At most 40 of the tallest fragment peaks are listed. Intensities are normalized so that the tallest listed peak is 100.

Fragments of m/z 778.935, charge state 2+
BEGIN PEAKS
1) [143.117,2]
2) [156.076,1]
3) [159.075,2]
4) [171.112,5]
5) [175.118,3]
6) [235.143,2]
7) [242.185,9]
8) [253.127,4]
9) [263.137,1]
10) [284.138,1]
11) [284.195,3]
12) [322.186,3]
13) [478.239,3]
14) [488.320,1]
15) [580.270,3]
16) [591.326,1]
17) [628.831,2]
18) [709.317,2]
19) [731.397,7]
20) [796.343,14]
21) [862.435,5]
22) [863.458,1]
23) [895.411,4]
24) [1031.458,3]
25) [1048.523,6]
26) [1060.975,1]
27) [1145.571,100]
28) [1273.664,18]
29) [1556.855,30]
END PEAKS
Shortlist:
1) GIIKPWMGGEISLR	high, 99%
Chemical formula: C71H117N19O18S | Intensity explained: 80% | Backbone bonds with an ion: 8 of 13 | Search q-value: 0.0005 | Source protein: Bifunctional ligase/repressor BirA (birA, P06709) | Neutral mass: 1555.855 Da | Termini: one end was not made by the enzyme
Fragment matches: 143.117 a2, 171.112 b2, 175.118 y1, 242.185 int. IK, 284.138 int. PW, 284.195 b3, 488.320 y4, 731.397 y7, 862.435 y8, 1048.523 y9, 1145.571 y10, 1273.664 y11, 1556.855 precursor

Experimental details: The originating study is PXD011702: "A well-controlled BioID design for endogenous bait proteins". The sample originates from Homo sapiens. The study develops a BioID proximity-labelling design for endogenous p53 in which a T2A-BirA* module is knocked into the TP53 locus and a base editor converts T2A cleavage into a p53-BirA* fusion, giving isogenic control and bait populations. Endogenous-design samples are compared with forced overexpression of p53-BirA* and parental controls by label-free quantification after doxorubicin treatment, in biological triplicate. Sample details: strain: HCT116; material: cells; treatment: doxorubicin and biotin; dose: doxorubicin 1 µM; biotin 50 µM; time: 24 h; medium: McCoy's 5A with dialyzed FBS; extract: streptavidin enrichment of biotinylated proteins. The proteins had been digested by trypsin. The instrument in this experiment was Q Exactive. These are deconvoluted peaks, so an ion of higher charge, the precursor included, can appear at its 1+ m/z.